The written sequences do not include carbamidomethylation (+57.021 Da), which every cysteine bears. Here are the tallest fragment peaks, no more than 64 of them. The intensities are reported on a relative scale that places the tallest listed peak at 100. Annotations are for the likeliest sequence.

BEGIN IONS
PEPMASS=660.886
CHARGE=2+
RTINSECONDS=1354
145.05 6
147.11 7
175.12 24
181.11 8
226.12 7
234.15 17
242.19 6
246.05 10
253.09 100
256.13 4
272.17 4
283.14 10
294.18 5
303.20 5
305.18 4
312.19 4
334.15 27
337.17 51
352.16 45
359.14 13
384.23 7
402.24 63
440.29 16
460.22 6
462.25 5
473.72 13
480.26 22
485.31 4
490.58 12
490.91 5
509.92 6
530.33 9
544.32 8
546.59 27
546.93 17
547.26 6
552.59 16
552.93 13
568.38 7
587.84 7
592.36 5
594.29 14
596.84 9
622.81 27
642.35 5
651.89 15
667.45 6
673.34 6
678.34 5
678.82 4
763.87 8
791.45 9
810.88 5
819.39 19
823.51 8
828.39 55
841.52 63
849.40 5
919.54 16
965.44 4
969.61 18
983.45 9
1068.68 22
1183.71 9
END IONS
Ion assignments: y1 (147.11), y2 (234.15), y3 (305.18), y4 (402.24), y5 (530.33), y8 (841.52), y9 (969.61), y9(2+) (485.31), y10 (1068.68), y11 (1183.71), y11(2+) (592.36), b2 (253.09), b3 (352.16), b4 (480.26), b7 (791.45), b8 (919.54), b10(2+) (544.32), b11(2+) (587.84), y4-H2O (384.23), y8-H2O (823.51), b3-H2O (334.15), b4-H2O (462.25), int. LK (242.19), int. PAS (256.13), int. PTL-H2O (294.18), int. PTL (312.19), int. KPTL (440.29)
What it could be:
* HDVKPTLKPASK: near certain
Share of listed intensity explained: 53%
Cleavages seen: 9 of 11
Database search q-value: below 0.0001
Order not shown by the fragments: P5-L7

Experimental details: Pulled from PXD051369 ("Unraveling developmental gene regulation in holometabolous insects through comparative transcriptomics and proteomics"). The sample was sourced from Bombyx mori. The sample: material: whole animal; time: pupa, day 3 post-pupation; stage: pupa. Cleaved with trypsin. Which instrument and fragmentation? Orbitrap Exploris 480 and HCD.